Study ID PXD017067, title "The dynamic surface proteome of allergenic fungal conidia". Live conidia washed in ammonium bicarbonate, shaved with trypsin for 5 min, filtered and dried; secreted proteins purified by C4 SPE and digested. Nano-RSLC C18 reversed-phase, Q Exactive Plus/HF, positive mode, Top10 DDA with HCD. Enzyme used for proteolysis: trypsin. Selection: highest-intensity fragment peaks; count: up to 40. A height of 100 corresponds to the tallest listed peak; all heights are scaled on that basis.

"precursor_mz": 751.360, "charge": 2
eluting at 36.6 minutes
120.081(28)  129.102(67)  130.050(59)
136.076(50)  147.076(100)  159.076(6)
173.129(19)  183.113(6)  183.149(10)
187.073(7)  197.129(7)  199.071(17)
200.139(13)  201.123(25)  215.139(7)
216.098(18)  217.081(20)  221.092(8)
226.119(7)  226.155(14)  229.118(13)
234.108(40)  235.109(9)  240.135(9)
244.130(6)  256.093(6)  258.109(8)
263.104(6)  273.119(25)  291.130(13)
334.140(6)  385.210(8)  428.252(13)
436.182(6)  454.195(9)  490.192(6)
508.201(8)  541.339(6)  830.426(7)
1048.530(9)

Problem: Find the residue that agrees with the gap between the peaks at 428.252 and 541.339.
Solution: The gap amounts to 113.087; the matching residue is leucine or isoleucine (L/I) at residue mass 113.084.

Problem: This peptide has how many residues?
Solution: Residues: 14.

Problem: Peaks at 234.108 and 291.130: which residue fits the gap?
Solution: It works out to 57.022, which fits glycine (G) (residue mass 57.021).

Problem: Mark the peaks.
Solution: 147.076 -> y1+ | 234.108 -> y2+ | 291.130 -> y3+ | 454.195 -> y4+ | 200.139 -> b2+ | 428.252 -> b4+ | 541.339 -> b5+ | 830.426 -> b8+ | 1048.530 -> b10+ | 130.050 -> y1-NH3+ | 216.098 -> y2-H2O+ | 217.081 -> y2-NH3+ | 273.119 -> y3-H2O+ | 436.182 -> y4-H2O+ | 508.201 -> y5-NH3+ | 183.113 -> b2-NH3+ | 173.129 -> int IS-CO | 201.123 -> int IS | 221.092 -> int YG | 229.118 -> int LD | 235.109 -> int AY | 263.104 -> int DF | 334.140 -> int DFA | 120.081 -> immonium F | 136.076 -> immonium Y

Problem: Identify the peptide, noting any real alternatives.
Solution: AKLDISSDFAYGSQ
Match confidence: 99%